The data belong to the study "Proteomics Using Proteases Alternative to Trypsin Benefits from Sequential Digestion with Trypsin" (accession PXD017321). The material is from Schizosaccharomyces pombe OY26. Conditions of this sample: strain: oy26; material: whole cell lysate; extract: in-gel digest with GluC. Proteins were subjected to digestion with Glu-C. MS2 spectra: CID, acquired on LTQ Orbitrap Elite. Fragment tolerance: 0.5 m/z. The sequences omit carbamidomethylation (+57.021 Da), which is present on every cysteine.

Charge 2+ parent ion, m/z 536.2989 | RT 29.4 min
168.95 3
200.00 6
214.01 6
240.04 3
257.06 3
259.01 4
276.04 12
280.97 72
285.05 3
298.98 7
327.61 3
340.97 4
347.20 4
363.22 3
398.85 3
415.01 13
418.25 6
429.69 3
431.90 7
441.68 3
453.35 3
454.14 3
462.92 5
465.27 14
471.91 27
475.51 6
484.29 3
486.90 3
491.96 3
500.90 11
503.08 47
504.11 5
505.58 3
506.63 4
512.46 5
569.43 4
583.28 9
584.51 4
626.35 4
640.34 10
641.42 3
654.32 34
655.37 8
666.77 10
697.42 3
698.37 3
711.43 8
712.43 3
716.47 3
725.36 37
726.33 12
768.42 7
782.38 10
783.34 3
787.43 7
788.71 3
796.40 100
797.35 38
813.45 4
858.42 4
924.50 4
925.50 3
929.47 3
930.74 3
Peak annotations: b3 214.01; y2 276.04; y6^2 280.97; b4 285.05; y3 347.20; y4 418.25; y9^2 429.69; y10^2 465.27; a6 484.29; y11^2 500.90; b7 583.28; a8 626.35; b8 654.32; b8 13C 655.37; b9 725.36; b9 13C 726.33; a10 768.42; y8 787.43; b10 796.40; b10 13C 797.35; y9 858.42; b11 924.50; y10 929.47
Assignment: AAAAARAAAAKE
Confidence in the match: 99%
Modifications: none
Formula: C44H78N16O15
Theoretical neutral mass: 1070.5833 Da
Precursor mass error: -0.0 ppm
Share of listed intensity explained: 62%
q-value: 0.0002
From protein: Probable asparagine--tRNA ligase, cytoplasmic (nrs1, O94567)
Position in protein: 94-105
Observed mass: 1070.583 Da